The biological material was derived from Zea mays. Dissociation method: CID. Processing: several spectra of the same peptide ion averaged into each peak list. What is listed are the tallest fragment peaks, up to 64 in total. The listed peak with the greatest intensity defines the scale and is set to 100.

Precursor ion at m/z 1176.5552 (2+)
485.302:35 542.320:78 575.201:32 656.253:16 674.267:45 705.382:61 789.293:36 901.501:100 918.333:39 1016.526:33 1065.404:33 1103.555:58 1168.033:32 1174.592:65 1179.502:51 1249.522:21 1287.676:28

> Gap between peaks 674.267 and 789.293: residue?
The gap amounts to 115.026; the matching residue is aspartate (D) at residue mass 115.027.

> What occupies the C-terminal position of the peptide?
That is lysine (K).

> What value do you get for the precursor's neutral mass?
It comes to 2351.096 Da, via (m/z − 1.00728) × 2.

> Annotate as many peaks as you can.
485.302 [y4]; 542.320 [y5]; 705.382 [y6]; 901.501 [y8]; 1016.526 [y9]; 1103.555 [y10]; 1174.592 [y11]; 1287.676 [y12]; 575.201 [b5]; 674.267 [b6]; 789.293 [b7]; 918.333 [b8]; 1065.404 [b9]; 1249.522 [b11]; 656.253 [b6-H2O]; 1168.033 [prec-NH3^2]

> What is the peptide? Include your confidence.
WSDADVDEFIASDPVYGPQLK (almost certain, 99%)

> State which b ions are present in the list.
b5, b6, b7, b8, b9 and b11.